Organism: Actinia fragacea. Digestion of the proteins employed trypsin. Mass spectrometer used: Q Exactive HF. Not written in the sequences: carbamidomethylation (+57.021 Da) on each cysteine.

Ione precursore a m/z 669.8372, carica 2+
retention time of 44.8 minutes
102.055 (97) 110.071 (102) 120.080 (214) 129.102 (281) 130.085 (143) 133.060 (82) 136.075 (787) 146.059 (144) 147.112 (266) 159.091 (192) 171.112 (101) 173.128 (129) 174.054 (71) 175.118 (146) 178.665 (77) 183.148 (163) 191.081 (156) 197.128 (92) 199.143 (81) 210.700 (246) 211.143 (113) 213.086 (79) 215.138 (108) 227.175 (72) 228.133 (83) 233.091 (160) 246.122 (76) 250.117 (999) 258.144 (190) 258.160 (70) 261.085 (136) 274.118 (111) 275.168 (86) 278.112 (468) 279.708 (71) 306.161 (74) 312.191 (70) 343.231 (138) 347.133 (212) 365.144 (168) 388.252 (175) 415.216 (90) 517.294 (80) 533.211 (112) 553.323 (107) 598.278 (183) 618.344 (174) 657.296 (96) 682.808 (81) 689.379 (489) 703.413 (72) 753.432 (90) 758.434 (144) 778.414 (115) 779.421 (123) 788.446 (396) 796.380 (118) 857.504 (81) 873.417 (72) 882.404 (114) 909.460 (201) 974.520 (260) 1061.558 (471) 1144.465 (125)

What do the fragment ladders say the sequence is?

The neutral mass calculated from the precursor m/z 669.8372 and charge 2+ is 1337.660 Da.

y ions in order from the C-terminus, measured from water plus a proton (19.018):
y1 147.112: +128.094 = K
y2 275.168: +128.056 = Q
y3 388.252: +113.084 = L/I
y4 517.294: +129.042 = E
y5 618.344: +101.050 = T
y6 689.379: +71.035 = A
y7 788.446: +99.067 = V
y8 974.520: +186.074 = W
y9 1061.558: +87.038 = S
What is left from the last y ion to MH+: 277.11 = a gap that could be N + Y

b series, read from the N-terminus, starting from a proton (1.007):
b2 278.112: +277.105 = a gap that could be N + Y
b3 365.144: +87.032 = S

Sequence with mass gaps: [277.105 Da]SWVATELQK. I and L are not distinguished.

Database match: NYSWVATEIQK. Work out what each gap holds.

Gap 277.105 -> NY (277.106)
The peptide's calculated mass is 1337.662 Da.

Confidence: 0.99
Marked peaks:
147.112  y1+
275.168  y2+
388.252  y3+
517.294  y4+
618.344  y5+
689.379  y6+
788.446  y7+
974.520  y8+
1061.558  y9+
278.112  b2+
365.144  b3+
129.102  y1-H2O+
130.085  y1-NH3+
258.144  y2-NH3+
261.085  b2-NH3+
347.133  b3-H2O+
533.211  b4-H2O+
250.117  a2+
171.112  int. VA
246.122  int. SW-CO
274.118  int. SW
415.216  int. ATEI
102.055  immonium E
136.075  immonium Y
159.091  immonium W